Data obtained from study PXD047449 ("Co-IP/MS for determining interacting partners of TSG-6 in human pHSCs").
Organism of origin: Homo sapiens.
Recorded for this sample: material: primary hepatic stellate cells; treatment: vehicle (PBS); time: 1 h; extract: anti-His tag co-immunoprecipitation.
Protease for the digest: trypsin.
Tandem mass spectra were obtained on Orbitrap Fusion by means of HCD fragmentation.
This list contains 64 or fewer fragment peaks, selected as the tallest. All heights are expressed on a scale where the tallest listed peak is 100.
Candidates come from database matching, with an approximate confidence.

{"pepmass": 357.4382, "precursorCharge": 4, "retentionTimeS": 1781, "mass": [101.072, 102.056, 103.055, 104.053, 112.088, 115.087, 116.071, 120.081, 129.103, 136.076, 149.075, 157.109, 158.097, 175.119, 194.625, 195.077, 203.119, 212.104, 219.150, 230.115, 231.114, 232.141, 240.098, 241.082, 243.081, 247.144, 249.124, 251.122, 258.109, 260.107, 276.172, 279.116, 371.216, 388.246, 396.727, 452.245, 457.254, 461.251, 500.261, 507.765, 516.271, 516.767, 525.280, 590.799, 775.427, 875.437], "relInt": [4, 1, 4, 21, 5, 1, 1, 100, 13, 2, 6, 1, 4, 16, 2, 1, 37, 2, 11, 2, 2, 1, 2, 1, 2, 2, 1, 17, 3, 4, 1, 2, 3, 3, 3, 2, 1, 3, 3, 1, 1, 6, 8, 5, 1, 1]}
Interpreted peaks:
175.119  y1 +R
388.246  y3 +GR
194.625  y3++
396.727  y6++ +FKE
461.251  y7++ +E
525.280  y8++ +Q
590.799  y9++ +M
247.144  b2 +VF
157.109  y1-H2O
371.216  y3-NH3
500.261  y4-NH3
775.427  y6-NH3
452.245  y7-H2O++
516.271  y8-H2O++
516.767  y8-NH3++
219.150  a2
230.115  internal QE-CO
240.098  internal QE-H2O
251.122  internal FM-CO
258.109  internal QE
260.107  internal MQ
276.172  internal FK
279.116  internal FM
101.072  immonium Q
102.056  immonium E
104.053  immonium M
112.088  immonium R-NH3
120.081  immonium F
Best hit: VFMQEFKEGRR
Estimated confidence: firm, 99%
Modifications: none; Molecular formula: C63H99N19O17S; Theoretical neutral mass: 1425.7187 Da; Precursor mass error: +3.5 ppm; Bonds covered: 6 of 10; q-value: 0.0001